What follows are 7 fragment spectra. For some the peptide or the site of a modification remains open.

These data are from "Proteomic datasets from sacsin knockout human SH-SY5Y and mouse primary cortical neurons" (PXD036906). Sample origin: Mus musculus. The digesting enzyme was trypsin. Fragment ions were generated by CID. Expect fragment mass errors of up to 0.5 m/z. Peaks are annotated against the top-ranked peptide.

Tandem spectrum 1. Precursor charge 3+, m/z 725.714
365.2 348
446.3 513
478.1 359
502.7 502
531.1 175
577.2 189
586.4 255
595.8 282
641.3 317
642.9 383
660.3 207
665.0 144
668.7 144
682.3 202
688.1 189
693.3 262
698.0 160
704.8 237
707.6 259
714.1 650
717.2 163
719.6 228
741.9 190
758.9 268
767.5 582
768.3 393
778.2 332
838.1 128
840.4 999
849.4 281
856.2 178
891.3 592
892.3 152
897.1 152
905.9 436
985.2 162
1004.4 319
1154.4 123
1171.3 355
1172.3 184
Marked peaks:
m/z 365.2: y2
m/z 478.1: y3
m/z 641.3: y4
m/z 856.2: y6
m/z 985.2: y7
m/z 1171.3: y9
m/z 586.4: y9++
m/z 642.9: y10++
m/z 577.2: b3
m/z 778.2: b5
m/z 891.3: b6
m/z 1004.4: b7
m/z 531.1: b8++
m/z 595.8: b9++
m/z 660.3: b10++
m/z 717.2: b11++
m/z 767.5: b12++
m/z 849.4: b13++
m/z 905.9: b14++
m/z 758.9: b12-H2O++
m/z 840.4: b13-H2O++
m/z 719.6: parent-H2O+++
m/z 892.3: b6 13C
m/z 1172.3: y9 13C
Top candidate: (+229.16)-ALYSNILGEENTYLW(+3.99)R
Confidence: 90%
Mods: a TMT 6/10/11-plex tag on the N-terminus and oxidation to kynurenine on W15

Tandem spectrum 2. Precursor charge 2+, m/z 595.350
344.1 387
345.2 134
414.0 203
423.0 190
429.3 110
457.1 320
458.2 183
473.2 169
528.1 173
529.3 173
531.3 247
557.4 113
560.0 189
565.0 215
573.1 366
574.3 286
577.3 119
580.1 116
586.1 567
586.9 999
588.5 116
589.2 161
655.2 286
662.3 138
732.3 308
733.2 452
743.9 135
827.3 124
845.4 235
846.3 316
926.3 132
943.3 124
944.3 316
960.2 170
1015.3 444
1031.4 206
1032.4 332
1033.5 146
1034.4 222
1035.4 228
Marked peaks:
m/z 345.2: y3
m/z 574.3: y5
m/z 732.3: y7
m/z 845.4: y8
m/z 344.1: b1
m/z 457.1: b2
m/z 528.1: b3
m/z 943.3: b7
m/z 429.3: a2
m/z 827.3: b6-NH3 or y8-H2O
m/z 586.1: parent-H2O++
Top candidate: (+229.16)-NIASQTVAR at M+1
Confidence: 99%
Mods: a TMT 6/10/11-plex tag on the N-terminus

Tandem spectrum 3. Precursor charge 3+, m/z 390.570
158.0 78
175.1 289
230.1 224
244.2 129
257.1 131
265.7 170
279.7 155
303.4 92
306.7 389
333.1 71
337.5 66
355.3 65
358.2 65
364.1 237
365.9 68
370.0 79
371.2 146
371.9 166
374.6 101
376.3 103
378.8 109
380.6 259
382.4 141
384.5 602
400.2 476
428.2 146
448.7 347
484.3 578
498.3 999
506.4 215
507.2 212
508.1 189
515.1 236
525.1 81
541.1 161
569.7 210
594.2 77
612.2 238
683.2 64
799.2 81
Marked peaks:
m/z 175.1: y1
m/z 371.2: y3
m/z 428.2: y4
m/z 515.1: y5
m/z 612.2: y6
m/z 306.7: y6++
m/z 683.2: y7
m/z 244.2: b2++
m/z 279.7: b3++
m/z 371.9: b5++
m/z 448.7: b7++
m/z 498.3: b8++
m/z 158.0: y1-NH3
m/z 594.2: y6-H2O
m/z 333.1: y7-H2O++
m/z 400.2: b1 or b6++
m/z 384.5: parent-H2O+++
Top candidate: (+229.16)-R(+14.02)SAPSGPVR
Confidence: 70%
Lower-ranked matches: something unlisted [30%]

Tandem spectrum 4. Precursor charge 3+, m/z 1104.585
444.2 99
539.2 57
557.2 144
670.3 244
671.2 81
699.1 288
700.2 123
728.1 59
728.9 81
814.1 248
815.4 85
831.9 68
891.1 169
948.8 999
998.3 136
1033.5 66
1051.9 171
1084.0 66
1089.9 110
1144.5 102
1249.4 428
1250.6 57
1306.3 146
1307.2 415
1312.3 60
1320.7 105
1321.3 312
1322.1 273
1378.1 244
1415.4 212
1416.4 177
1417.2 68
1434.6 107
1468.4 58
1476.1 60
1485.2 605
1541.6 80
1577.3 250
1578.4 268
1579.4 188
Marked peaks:
m/z 699.1: y3
m/z 814.1: y4
m/z 1415.4: y10
m/z 1321.3: y20++
m/z 1434.6: y22++
m/z 1485.2: y23++
m/z 444.2: b2
m/z 557.2: b3
m/z 670.3: b4
m/z 728.9: b10++
m/z 891.1: b13++
m/z 948.8: b14++
m/z 998.3: b15++
m/z 1033.5: b16++
m/z 1084.0: b17++
m/z 1249.4: b20++
m/z 1307.2: b21++
m/z 1468.4: b23++
m/z 1144.5: y17++ or y7
m/z 671.2: b4 13C
m/z 700.2: y3 13C
m/z 1416.4: y10 13C
Top candidate: (+229.16)-ITILPQQYLRPVEDVATSQDDC(+57.02)YK(+229.16) at M+1
Confidence: 98%
Mods: a TMT 6/10/11-plex tag on the N-terminus, carbamidomethylation on C22 and a TMT 6/10/11-plex tag on K24

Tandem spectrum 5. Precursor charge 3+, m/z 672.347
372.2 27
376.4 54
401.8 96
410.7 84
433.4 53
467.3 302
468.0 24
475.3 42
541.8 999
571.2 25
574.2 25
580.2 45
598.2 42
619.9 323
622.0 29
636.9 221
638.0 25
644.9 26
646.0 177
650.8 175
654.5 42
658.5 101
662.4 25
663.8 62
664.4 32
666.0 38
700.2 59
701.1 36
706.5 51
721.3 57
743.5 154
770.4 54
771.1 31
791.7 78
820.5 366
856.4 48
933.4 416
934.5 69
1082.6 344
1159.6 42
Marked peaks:
m/z 433.4: y3
m/z 700.2: y6
m/z 1082.6: y10
m/z 541.8: y10++
m/z 820.5: b5
m/z 410.7: b5++
m/z 933.4: b6
m/z 467.3: b6++
m/z 1159.6: b8
m/z 580.2: b8++
m/z 658.5: b10++
m/z 646.0: y12-H2O++
m/z 934.5: b6 13C
Top candidate: (+229.16)-DNFTLIPEGVN(-17.03)GIEER
Confidence: 40%
Lower-ranked matches: something unlisted [60%]

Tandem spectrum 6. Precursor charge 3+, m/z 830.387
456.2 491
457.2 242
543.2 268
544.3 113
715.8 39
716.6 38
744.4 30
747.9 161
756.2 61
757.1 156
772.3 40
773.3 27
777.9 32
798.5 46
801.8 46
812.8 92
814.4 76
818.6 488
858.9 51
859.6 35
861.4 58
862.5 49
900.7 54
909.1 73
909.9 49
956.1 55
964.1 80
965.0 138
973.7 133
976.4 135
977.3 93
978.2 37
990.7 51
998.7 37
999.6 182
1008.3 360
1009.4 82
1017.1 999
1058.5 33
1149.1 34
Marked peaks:
m/z 456.2: y4
m/z 543.2: y5
m/z 772.3: y7
m/z 1058.5: y10
m/z 757.1: y14++
m/z 814.4: y15++
m/z 964.1: y18++
m/z 861.4: b6
m/z 976.4: b7
m/z 715.8: b11++
m/z 744.4: b12++
m/z 801.8: b13++
m/z 858.9: b14++
m/z 973.7: b16++
m/z 1017.1: b17++
m/z 747.9: y14-H2O++
m/z 1008.3: b17-H2O++
m/z 977.3: b7 13C
Top candidate: (+229.16)-FQGNANDPDQNGN(+0.98)NTQSPPSR at M+1
Confidence: 40%
Lower-ranked matches: (+229.16)-FQGNANDPDQNGNN(+0.98)TQSPPSR at M+1 [35%]; (+229.16)-FQGNANDPDQN(+0.98)GNNTQSPPSR at M+1 [10%]; something unlisted [15%]

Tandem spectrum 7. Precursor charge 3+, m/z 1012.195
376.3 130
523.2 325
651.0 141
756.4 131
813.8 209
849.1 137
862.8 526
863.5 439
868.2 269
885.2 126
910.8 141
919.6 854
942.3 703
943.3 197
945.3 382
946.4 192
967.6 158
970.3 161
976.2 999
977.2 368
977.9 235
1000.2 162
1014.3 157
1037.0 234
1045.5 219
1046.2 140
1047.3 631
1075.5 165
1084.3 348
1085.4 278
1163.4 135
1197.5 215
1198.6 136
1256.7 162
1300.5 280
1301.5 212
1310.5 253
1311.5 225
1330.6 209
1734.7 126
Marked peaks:
m/z 523.2: y2
m/z 885.2: y5
m/z 942.3: y6
m/z 1084.3: y8
m/z 1197.5: y9
m/z 1310.5: y10
m/z 1734.7: y14
m/z 1045.5: y16++
m/z 945.3: b7
m/z 1163.4: b8
m/z 1300.5: b9
m/z 651.0: b9++
m/z 756.4: b11++
m/z 813.8: b12++
m/z 862.8: b13++
m/z 919.6: b14++
m/z 976.2: b15++
m/z 1047.3: b17++
m/z 1075.5: b18++
m/z 1256.7: b21++
m/z 1330.6: b22++
m/z 868.2: y5-NH3 or y14++
m/z 910.8: b14-NH3++ or b14-H2O++
m/z 943.3: y6 13C
m/z 946.4: b7 13C
m/z 1085.4: y8 13C
m/z 1198.6: y9 13C
m/z 1301.5: b9 13C
m/z 1311.5: y10 13C
Top candidate: (+229.16)-STVLSLDW(+31.99)HPNNVLLAAGSC(+57.02)DFK(+229.16)
Confidence: 90%
Mods: a TMT 6/10/11-plex tag on the N-terminus, dioxidation on W8, carbamidomethylation on C20 and a TMT 6/10/11-plex tag on K23